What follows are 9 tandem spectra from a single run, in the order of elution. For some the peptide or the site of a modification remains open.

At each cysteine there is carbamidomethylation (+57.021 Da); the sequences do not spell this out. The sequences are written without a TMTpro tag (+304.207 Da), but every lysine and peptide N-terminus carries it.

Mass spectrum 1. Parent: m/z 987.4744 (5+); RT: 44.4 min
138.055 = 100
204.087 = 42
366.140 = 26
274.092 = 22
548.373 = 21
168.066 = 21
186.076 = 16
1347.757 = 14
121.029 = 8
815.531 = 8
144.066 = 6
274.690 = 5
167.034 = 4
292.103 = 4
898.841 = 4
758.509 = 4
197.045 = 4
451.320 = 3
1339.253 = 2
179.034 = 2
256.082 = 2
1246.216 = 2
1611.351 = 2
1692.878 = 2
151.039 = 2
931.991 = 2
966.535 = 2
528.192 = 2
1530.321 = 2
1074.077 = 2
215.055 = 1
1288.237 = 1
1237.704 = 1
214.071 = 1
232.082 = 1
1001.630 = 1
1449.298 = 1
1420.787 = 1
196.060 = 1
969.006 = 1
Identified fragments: 451.320 y1 +K, 548.373 y2 +P, 274.690 y2(2+), 758.509 y4 +PL, 815.531 y5 +G, 1001.630 y7 +SV, 138.055 HexNAc fragment oxonium, 144.066 HexNAc fragment oxonium, 168.066 HexNAc-2H2O oxonium, 186.076 HexNAc-H2O oxonium, 204.087 HexNAc oxonium, 366.140 HexHexNAc oxonium, 528.192 Hex2HexNAc oxonium, 898.841 Y1(3+), 966.535 Y2(3+), 1246.216 Y0(2+), 1347.757 Y1(2+), 1420.787 Y1+Fuc(2+), 1449.298 Y2(2+), 1530.321 Y3(2+), 1611.351 Y4(2+)
Peptide candidates:
1. LHINHNNLTESVGPLPK plus an N-glycan near 2442 Da; its composition is open, probability 90%
Neutral mass: 4932.336 Da

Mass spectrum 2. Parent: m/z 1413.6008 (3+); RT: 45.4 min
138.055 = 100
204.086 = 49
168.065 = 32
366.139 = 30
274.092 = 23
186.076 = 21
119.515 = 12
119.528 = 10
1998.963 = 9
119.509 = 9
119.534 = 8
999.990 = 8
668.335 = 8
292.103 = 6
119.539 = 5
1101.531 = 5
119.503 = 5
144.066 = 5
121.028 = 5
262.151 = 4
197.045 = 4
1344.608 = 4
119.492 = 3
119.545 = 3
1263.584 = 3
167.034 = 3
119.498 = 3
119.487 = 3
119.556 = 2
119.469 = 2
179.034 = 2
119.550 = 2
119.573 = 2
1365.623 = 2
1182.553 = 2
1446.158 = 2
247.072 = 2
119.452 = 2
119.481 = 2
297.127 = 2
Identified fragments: 262.151 y2 +SR, 668.335 y6, 1101.531 y10, 1344.608 y12 +EN, 138.055 HexNAc fragment oxonium, 144.066 HexNAc fragment oxonium, 168.065 HexNAc-2H2O oxonium, 186.076 HexNAc-H2O oxonium, 204.086 HexNAc oxonium, 274.092 NeuAc-H2O oxonium, 292.103 NeuAc oxonium, 366.139 HexHexNAc oxonium, 999.990 Y1(2+), 1182.553 Y3(2+), 1263.584 Y4(2+), 1998.963 Y1
Peptide candidates:
1. FEN[+2440.8621]QTGFPPPDSR at M+2, probability 90%
Modifications: an N-glycan of composition HexNAc5Hex7NeuAc1 on N3
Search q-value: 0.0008
Neutral mass: 4237.781 Da (M+2 peak)
Order not fixed by the main ion series: E2-N3, Q4-F7, P8-D11, S12-R13

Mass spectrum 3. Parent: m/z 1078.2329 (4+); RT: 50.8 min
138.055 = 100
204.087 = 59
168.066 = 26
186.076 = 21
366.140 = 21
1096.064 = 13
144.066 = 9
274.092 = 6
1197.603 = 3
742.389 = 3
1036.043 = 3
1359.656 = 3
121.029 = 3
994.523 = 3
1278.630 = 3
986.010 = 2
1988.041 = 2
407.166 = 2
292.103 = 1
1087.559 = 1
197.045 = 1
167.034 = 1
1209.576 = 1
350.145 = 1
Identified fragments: nothing assigned
Peptide candidates: unknown
Neutral mass: 4308.902 Da

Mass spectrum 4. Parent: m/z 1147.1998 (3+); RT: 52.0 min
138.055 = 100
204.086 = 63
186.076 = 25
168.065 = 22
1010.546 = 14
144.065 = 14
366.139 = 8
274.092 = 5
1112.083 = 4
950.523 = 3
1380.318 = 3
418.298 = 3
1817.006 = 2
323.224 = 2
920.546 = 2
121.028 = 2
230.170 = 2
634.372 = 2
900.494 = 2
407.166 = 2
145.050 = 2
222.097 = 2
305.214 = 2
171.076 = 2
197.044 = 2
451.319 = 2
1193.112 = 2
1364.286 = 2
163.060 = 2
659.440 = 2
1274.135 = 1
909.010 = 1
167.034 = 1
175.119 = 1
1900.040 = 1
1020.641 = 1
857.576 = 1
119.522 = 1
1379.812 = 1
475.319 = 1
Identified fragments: 175.119 y1 +R, 418.298 b1 +I, 634.372 b3 +TD, 138.055 HexNAc fragment oxonium, 144.065 HexNAc fragment oxonium, 168.065 HexNAc-2H2O oxonium, 186.076 HexNAc-H2O oxonium, 204.086 HexNAc oxonium, 366.139 HexHexNAc oxonium, 909.010 Y0(2+), 1010.546 Y1(2+), 1112.083 Y2(2+), 1193.112 Y3(2+), 1274.135 Y4(2+), 1817.006 Y0, 305.214 whole tag
Peptide candidates:
1. ITDIENGSLANIPR plus an N-glycan near 1623 Da; its composition is open, probability 90%
Neutral mass: 3438.578 Da

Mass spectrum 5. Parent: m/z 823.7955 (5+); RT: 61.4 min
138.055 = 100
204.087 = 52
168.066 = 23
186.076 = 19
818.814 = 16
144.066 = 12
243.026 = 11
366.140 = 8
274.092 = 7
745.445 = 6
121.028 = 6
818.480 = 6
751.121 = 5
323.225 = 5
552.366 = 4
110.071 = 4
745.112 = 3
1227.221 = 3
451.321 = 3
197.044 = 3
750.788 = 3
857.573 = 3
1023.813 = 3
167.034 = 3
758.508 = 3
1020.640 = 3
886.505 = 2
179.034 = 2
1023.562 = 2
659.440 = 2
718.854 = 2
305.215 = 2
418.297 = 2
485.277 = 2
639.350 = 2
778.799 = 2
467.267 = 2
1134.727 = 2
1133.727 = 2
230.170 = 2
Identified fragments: 451.321 y1 +K, 552.366 y2 +T, 418.297 b1 +L, 659.440 b3 +LQ, 758.508 b4 +V, 857.573 b5 +V, 1020.640 b6 +Y, 1133.727 b7 +L, 138.055 HexNAc fragment oxonium, 144.066 HexNAc fragment oxonium, 168.066 HexNAc-2H2O oxonium, 186.076 HexNAc-H2O oxonium, 204.087 HexNAc oxonium, 366.140 HexHexNAc oxonium, 750.788 Y0(3+), 818.480 Y1(3+), 1227.221 Y1(2+), 110.071 imm(H), 305.215 whole tag, 751.121 Y0(3+) isotope, 818.814 Y1(3+) isotope, 1134.727 b7 isotope
Peptide candidates:
1. LLQVVYLHSNNITK carrying about 1865 Da of N-glycan of unsettled composition, probability 90%
Neutral mass: 4113.941 Da

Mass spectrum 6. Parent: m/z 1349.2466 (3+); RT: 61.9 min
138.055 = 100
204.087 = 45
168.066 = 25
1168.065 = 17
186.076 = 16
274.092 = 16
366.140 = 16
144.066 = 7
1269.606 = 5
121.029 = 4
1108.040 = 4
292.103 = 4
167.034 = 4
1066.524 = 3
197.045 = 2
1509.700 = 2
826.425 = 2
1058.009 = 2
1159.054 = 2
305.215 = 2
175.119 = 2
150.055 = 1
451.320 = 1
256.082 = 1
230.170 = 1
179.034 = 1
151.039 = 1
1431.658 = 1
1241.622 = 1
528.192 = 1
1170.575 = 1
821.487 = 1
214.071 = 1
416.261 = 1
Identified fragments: 175.119 y1 +R, 416.261 y3 +QI, 826.425 b5, 1170.575 b8 +CAL, 1241.622 b9 +A, 138.055 HexNAc fragment oxonium, 144.066 HexNAc fragment oxonium, 168.066 HexNAc-2H2O oxonium, 186.076 HexNAc-H2O oxonium, 204.087 HexNAc oxonium, 274.092 NeuAc-H2O oxonium, 292.103 NeuAc oxonium, 366.140 HexHexNAc oxonium, 528.192 Hex2HexNAc oxonium, 1066.524 Y0(2+), 1168.065 Y1(2+), 1269.606 Y2(2+), 1431.658 Y4(2+), 305.215 whole tag
Peptide candidates:
1. GTFTDCALAN[+1913.6770]MTEQIR, probability 90%
Modifications: an N-glycan of composition HexNAc4Hex5NeuAc1 on N10
Precursor error: +1.2 ppm
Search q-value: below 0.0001
Neutral mass: 4044.718 Da
Order not fixed by the main ion series: G1-D5, C6-L8, N10-E13, Q14-I15

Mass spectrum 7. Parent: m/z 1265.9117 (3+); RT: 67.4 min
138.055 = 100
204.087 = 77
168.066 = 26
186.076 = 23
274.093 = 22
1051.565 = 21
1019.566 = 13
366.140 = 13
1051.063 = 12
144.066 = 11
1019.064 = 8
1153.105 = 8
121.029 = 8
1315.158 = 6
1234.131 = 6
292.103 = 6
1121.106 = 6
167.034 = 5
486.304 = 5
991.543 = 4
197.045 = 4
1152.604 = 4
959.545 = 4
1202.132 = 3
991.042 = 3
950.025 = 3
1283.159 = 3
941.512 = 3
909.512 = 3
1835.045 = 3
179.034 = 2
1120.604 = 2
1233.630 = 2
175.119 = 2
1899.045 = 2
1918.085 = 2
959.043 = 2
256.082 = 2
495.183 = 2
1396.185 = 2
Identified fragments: 175.119 y1 +R, 486.304 y4 +PTL, 1152.604 b8, 138.055 HexNAc fragment oxonium, 144.066 HexNAc fragment oxonium, 168.066 HexNAc-2H2O oxonium, 186.076 HexNAc-H2O oxonium, 204.087 HexNAc oxonium, 274.093 NeuAc-H2O oxonium, 292.103 NeuAc oxonium, 366.140 HexHexNAc oxonium, 1051.063 Y1(2+), 1233.630 Y3(2+), 1051.565 Y1(2+) isotope, 1234.131 Y3(2+) isotope
Peptide candidates:
1. M[+15.9949]IENGSLSFLPTLR carrying about 1898 Da of N-glycan of unsettled composition, probability 90%
Neutral mass: 3794.713 Da

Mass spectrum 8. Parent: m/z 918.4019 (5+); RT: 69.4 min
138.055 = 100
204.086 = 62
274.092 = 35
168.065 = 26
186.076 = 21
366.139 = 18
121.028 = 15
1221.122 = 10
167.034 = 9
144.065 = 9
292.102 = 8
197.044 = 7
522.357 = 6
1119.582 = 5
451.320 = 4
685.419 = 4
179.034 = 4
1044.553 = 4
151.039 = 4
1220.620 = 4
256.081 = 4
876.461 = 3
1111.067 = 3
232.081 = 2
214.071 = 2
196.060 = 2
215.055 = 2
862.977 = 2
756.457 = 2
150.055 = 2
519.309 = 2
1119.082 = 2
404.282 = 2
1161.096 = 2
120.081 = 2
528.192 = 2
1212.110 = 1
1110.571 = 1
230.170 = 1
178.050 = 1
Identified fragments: 451.320 y1 +K, 522.357 y2 +A, 685.419 y3 +Y, 756.457 y4 +A, 404.282 b1 +V, 519.309 b2 +D, 876.461 b5 +LED, 138.055 HexNAc fragment oxonium, 144.065 HexNAc fragment oxonium, 168.065 HexNAc-2H2O oxonium, 186.076 HexNAc-H2O oxonium, 204.086 HexNAc oxonium, 366.139 HexHexNAc oxonium, 528.192 Hex2HexNAc oxonium, 1119.082 Y0(2+), 1220.620 Y1(2+), 120.081 imm(F), 1119.582 Y0(2+) isotope, 1221.122 Y1(2+) isotope
Peptide candidates:
1. VDLEDFENNTAYAK plus an N-glycan near 2351 Da; its composition is open, probability 90%
Neutral mass: 4586.973 Da

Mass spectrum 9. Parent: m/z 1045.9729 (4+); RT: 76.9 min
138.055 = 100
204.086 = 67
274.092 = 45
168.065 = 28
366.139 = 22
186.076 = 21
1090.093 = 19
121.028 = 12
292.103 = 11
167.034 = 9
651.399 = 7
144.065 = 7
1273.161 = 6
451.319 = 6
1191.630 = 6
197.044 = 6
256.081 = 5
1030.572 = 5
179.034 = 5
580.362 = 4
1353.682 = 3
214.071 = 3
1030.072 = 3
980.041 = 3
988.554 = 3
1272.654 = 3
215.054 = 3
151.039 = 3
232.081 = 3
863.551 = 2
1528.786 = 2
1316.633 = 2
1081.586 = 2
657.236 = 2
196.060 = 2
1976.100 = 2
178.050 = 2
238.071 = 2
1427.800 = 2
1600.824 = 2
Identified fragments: 451.319 y1 +K, 580.362 y2 +E, 651.399 y3 +A, 863.551 y5 +LV, 138.055 HexNAc fragment oxonium, 144.065 HexNAc fragment oxonium, 168.065 HexNAc-2H2O oxonium, 186.076 HexNAc-H2O oxonium, 204.086 HexNAc oxonium, 274.092 NeuAc-H2O oxonium, 292.103 NeuAc oxonium, 366.139 HexHexNAc oxonium, 657.236 HexHexNAcNeuAc oxonium, 988.554 Y0(2+), 1090.093 Y1(2+), 1191.630 Y2(2+), 1272.654 Y3(2+), 1353.682 Y4(2+), 1976.100 Y0, 1273.161 Y3(2+) isotope
Peptide candidates:
1. N[+2204.7724]MTLFSDLVAEK, probability 90%
Modifications: an N-glycan of composition HexNAc4Hex5NeuAc2 on N1
Precursor error: -1.1 ppm
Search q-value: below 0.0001
Neutral mass: 4179.862 Da
Order not fixed by the main ion series: N1-D7, L8-V9

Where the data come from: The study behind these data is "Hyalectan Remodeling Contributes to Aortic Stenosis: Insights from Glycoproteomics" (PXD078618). In terms of species, the sample is from Homo sapiens. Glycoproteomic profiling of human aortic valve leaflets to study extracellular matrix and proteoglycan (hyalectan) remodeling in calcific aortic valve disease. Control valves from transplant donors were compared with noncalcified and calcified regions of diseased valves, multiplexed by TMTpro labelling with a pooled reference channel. Sample conditions: material: aortic valve leaflet; extract: guanidine HCl extract, glycopeptide enriched (HILIC-Z); multiplexed groups: control valve, noncalcified and calcified regions of diseased valve, pooled reference. Enzymatic digestion was performed using trypsin. Run on Orbitrap Ascend, fragmented with HCD.